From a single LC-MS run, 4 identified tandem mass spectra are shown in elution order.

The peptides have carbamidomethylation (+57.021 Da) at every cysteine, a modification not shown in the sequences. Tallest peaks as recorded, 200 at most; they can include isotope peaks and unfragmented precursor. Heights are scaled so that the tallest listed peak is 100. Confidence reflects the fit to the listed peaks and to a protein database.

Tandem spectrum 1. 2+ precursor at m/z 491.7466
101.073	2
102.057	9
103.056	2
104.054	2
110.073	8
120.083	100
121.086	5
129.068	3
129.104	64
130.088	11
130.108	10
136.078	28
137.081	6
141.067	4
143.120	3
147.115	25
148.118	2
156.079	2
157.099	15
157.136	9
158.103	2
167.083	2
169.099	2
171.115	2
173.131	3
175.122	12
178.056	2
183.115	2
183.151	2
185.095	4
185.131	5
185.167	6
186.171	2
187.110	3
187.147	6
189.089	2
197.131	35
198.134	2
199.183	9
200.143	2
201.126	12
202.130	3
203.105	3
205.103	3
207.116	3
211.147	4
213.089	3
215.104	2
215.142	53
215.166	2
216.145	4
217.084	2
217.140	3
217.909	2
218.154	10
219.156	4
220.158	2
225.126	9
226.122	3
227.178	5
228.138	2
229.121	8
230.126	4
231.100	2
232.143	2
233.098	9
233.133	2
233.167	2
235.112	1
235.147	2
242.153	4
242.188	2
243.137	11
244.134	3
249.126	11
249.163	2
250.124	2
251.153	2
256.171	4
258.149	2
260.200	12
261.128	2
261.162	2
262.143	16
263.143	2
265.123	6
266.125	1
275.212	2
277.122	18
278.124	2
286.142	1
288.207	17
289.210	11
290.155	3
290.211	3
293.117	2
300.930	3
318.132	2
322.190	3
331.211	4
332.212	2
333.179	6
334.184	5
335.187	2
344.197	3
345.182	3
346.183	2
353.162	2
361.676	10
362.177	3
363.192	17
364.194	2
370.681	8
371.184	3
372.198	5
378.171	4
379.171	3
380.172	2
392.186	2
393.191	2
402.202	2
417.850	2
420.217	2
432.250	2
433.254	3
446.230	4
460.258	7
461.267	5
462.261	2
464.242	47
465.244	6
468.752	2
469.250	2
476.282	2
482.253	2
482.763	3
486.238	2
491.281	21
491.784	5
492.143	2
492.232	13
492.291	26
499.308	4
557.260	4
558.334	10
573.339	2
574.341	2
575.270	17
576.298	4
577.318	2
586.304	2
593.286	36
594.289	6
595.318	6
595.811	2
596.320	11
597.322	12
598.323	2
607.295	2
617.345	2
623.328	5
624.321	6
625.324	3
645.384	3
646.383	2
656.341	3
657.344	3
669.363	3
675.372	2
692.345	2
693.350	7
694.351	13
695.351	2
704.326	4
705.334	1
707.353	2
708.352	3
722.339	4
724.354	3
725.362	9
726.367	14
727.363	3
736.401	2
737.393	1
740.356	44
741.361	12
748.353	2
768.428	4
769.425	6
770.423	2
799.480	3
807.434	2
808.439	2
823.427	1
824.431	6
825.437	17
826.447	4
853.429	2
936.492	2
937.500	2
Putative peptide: ELFETTDK (99%)
Peak assignments: a1 = 102.057; imm F = 120.083; imm F M+1 = 121.086; y1-H2O = 129.104; y1-NH3 = 130.088; y1-H2O M+1 = 130.108; y1 = 147.115; y1 M+1 = 148.118; internal TT-H2O = 185.095; internal TD-CO = 189.089; internal TT = 203.105; internal ET-H2O = 213.089; a2 = 215.142; a2 M+1 = 216.145; internal TD = 217.084; b2-H2O = 225.126; internal ET = 231.100; internal LF-CO = 233.167; b2 = 243.137; y2-H2O = 244.134; internal FE-CO = 249.126; internal LF = 261.162; y2 = 262.143; internal FE = 277.122; internal FE M+1 = 278.124; internal TTD = 318.132; y3-H2O = 345.182; y6-H2O++ = 361.676; y6-H2O++ M+1 = 362.177; y3 = 363.192; y3 M+1 = 364.194; y6++ = 370.681; y6++ M+1 = 371.184; b3-H2O = 372.198; internal FET = 378.171; y4-H2O = 446.230; y4 = 464.242; y4 M+1 = 465.244; y5-H2O = 575.270; y5 = 593.286; y5 M+1 = 594.289; y6-H2O = 722.339; y6 = 740.356; y6 M+1 = 741.361

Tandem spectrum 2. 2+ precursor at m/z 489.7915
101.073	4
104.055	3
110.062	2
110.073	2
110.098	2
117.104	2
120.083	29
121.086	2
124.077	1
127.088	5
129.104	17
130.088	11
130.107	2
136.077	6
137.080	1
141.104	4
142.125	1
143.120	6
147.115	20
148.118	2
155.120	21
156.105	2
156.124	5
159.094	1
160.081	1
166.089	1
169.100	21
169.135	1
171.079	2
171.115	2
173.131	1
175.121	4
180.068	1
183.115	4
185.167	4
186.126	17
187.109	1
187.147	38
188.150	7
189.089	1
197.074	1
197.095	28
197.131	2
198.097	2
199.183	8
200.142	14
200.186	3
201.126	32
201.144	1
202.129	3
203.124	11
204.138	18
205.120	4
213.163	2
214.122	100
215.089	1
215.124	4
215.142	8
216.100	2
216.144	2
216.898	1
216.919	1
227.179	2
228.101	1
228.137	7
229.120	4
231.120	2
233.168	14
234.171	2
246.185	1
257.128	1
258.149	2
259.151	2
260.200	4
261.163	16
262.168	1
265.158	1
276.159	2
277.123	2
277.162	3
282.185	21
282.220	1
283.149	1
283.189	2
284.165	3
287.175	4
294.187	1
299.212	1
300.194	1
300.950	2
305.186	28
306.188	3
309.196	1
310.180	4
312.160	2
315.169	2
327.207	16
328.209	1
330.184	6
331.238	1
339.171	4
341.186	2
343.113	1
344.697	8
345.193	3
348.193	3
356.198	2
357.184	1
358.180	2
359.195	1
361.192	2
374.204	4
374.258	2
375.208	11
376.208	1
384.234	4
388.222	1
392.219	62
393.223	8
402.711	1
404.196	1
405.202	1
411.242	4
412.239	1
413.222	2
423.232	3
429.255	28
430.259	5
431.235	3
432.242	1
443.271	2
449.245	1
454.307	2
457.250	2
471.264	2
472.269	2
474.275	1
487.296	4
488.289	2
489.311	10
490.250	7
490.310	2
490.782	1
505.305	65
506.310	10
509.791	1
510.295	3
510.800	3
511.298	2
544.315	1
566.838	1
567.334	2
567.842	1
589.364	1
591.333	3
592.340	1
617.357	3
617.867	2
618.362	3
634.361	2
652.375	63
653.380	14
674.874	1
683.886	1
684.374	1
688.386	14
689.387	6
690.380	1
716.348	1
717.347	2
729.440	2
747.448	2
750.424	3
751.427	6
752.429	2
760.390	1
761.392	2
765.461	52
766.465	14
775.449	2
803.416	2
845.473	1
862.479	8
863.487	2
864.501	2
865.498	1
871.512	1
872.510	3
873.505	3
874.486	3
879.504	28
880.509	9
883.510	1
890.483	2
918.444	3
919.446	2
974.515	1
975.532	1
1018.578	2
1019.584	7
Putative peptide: VNLFISTGK (99%)
Peak assignments: imm F = 120.083; imm F M+1 = 121.086; y1-H2O = 129.104; y1-NH3 = 130.088; y1-H2O M+1 = 130.107; y1 = 147.115; y1 M+1 = 148.118; internal ST-H2O = 171.079; internal IS-CO = 173.131; internal IS-H2O = 183.115; a2 = 186.126; y2-NH3 = 187.109; internal ST = 189.089; b2-NH3 = 197.095; b2-NH3 M+1 = 198.097; internal NL-CO = 200.142; internal IS = 201.126; internal NL-CO M+1 = 201.144; internal IS M+1 = 202.129; y2 = 204.138; b2 = 214.122; b2 M+1 = 215.124; internal NL = 228.137; internal LF-CO = 233.168; internal LF-CO M+1 = 234.171; internal LF = 261.163; internal LF M+1 = 262.168; y3-H2O = 287.175; a3 = 299.212; y3 = 305.186; y3 M+1 = 306.188; b3-H2O = 309.196; b3-NH3 = 310.180; b3 = 327.207; b3 M+1 = 328.209; internal ISTG = 359.195; y4-H2O = 374.204; internal NLF = 375.208; internal NLF M+1 = 376.208; y4 = 392.219; y4 M+1 = 393.223; internal FIST = 449.245; b4-NH3 = 457.250; b4 = 474.275; y5-H2O = 487.296; internal NLFI = 488.289; y5 = 505.305; y5 M+1 = 506.310; y6-H2O = 634.361; y6 = 652.375; y6 M+1 = 653.380; y7-H2O = 747.448; y7 = 765.461; y7 M+1 = 766.465; b7 = 775.449; y8-NH3 = 862.479; y8-NH3 M+1 = 863.487; y8 = 879.504; y8 M+1 = 880.509

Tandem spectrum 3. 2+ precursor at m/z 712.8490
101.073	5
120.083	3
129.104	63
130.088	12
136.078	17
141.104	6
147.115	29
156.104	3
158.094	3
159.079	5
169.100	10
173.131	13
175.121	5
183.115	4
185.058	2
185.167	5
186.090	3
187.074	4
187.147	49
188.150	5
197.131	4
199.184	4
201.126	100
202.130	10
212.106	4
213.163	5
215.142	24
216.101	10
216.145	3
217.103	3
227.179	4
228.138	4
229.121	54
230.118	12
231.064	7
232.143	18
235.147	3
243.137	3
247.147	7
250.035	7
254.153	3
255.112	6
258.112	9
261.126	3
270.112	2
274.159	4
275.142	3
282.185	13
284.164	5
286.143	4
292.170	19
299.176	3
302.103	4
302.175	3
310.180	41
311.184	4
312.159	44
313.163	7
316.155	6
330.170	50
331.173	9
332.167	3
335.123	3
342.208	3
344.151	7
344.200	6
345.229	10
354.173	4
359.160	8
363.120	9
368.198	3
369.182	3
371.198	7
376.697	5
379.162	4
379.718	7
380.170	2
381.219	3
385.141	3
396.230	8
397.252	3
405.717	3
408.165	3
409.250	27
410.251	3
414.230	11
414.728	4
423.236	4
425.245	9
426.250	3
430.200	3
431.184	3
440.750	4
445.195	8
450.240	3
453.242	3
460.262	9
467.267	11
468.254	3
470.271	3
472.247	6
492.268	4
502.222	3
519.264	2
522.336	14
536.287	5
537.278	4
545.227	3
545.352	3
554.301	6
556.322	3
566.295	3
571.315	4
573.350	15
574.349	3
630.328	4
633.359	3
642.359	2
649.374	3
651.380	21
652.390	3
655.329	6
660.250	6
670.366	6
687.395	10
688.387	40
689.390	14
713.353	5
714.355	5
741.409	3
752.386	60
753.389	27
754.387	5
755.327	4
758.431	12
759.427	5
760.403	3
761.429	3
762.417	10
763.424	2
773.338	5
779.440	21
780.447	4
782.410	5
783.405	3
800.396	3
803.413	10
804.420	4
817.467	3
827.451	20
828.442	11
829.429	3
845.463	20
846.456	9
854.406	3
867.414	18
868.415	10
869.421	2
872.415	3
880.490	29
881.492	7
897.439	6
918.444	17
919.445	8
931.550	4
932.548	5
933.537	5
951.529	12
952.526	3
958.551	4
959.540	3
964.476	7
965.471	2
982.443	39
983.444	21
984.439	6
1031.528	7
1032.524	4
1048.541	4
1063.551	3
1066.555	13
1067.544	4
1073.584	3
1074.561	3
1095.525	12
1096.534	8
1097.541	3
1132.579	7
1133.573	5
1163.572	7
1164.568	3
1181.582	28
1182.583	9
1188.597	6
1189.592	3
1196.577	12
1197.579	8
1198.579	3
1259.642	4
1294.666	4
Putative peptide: DITLDDPYM(ox)IGR (99%)
Peak assignments: imm Y = 136.078; y1-NH3 = 158.094; y1 = 175.121; a2 = 201.126; a2 M+1 = 202.130; b2 = 229.121; y2 = 232.143; a3 = 302.175; b3-H2O = 312.159; b3-H2O M+1 = 313.163; b3 = 330.170; b3 M+1 = 331.173; internal LDD = 344.151; y3 = 345.229; y6++ = 376.697; internal PYM(ox) = 408.165; b4-H2O = 425.245; b4-H2O M+1 = 426.250; y4 = 492.268; y5 = 655.329; y6-CH4SO = 688.387; y6-CH4SO M+1 = 689.390; y6 = 752.386; y6 M+1 = 753.389; y6 M+2 = 754.387; y7-CH4SO = 803.413; y7-CH4SO M+1 = 804.420; y7 = 867.414; y7 M+1 = 868.415; y7 M+2 = 869.421; y8-CH4SO = 918.444; y8-CH4SO M+1 = 919.445; y8 = 982.443; y8 M+1 = 983.444; y8 M+2 = 984.439; y9-CH4SO = 1031.528; y9-CH4SO M+1 = 1032.524; y9 = 1095.525; y9 M+1 = 1096.534; y9 M+2 = 1097.541; y10-CH4SO = 1132.579; y10-CH4SO M+1 = 1133.573; y10 = 1196.577; y10 M+1 = 1197.579; y10 M+2 = 1198.579
Probably co-isolated: KYPALNASIDDATQEIVYK [z=3] - y1 = 147.115; b2 = 292.170; y2 = 310.180; y3 = 409.250; b4 = 460.262; y4 = 522.336; b5 = 573.350; y5 = 651.380; b6 = 687.395; b7 = 758.431; y6 = 779.440; b8 = 845.463; y7 = 880.490; y8 = 951.529; b9 = 958.551; y9 = 1066.555; b10 = 1073.584; y10 = 1181.582; b11 = 1188.597; b12 = 1259.642; y11 = 1294.666

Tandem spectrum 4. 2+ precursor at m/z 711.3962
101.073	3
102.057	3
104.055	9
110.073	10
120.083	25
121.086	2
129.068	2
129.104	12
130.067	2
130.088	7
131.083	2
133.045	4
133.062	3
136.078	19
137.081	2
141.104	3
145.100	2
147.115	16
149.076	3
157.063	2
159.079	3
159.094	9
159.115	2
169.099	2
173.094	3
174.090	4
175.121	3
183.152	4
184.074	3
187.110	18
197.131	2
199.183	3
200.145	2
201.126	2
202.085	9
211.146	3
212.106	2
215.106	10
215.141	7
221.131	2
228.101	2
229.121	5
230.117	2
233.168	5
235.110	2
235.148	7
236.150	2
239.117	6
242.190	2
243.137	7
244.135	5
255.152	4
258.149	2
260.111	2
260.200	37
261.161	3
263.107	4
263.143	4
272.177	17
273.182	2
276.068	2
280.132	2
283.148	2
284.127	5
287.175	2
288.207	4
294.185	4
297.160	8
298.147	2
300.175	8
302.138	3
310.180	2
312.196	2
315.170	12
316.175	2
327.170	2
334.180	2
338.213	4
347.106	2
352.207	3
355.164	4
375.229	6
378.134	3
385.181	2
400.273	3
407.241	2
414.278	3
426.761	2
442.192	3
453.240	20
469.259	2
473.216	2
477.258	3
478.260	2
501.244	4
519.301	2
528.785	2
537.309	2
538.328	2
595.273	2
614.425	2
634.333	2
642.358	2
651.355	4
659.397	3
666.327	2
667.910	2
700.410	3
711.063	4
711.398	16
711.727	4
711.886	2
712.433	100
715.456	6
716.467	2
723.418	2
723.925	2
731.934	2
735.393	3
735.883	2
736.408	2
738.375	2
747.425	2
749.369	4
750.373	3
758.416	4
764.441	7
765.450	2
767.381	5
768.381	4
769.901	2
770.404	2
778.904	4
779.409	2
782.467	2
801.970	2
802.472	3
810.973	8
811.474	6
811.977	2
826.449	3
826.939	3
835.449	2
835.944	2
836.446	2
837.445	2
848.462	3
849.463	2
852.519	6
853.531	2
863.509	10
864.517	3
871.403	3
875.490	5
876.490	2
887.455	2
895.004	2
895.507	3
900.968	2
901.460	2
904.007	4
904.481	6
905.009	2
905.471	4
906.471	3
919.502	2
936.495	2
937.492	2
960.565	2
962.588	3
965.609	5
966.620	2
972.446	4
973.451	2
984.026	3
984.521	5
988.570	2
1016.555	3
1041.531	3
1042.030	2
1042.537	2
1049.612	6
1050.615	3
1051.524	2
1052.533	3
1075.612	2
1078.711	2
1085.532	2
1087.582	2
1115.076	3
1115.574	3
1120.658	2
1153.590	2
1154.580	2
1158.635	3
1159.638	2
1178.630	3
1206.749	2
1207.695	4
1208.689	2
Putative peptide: DVSASVVLNNLYK (99%)
Peak assignments: y1-H2O = 129.104; y1-NH3 = 130.088; imm Y = 136.078; imm Y M+1 = 137.081; y1 = 147.115; a2 = 187.110; b2 = 215.106; internal VSA = 258.149; b3-H2O = 284.127; b3 = 302.138; y2 = 310.180; b4-H2O = 355.164; y4-H2O = 519.301; y4 = 537.309; y5-NH3 = 634.333; y5 = 651.355; precursor++ = 711.398; y6 = 764.441; y6 M+1 = 765.450; y7 = 863.509; y7 M+1 = 864.517; y8 = 962.588; y9 = 1049.612; y9 M+1 = 1050.615; y10 = 1120.658; y11 = 1207.695; y11 M+1 = 1208.689
Probably co-isolated: MQDFDVFYLTGTDEHGQK [z=3] - b2 = 260.111; y4 = 469.259; y8 = 871.403; y9 = 972.446; y10 = 1085.532

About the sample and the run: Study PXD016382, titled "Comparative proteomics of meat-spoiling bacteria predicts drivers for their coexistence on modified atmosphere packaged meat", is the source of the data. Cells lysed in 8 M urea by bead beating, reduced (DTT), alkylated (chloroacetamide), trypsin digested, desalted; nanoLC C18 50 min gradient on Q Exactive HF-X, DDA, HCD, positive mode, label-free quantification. The digest was prepared with trypsin. Spectra were recorded on Q Exactive HF-X using HCD fragmentation.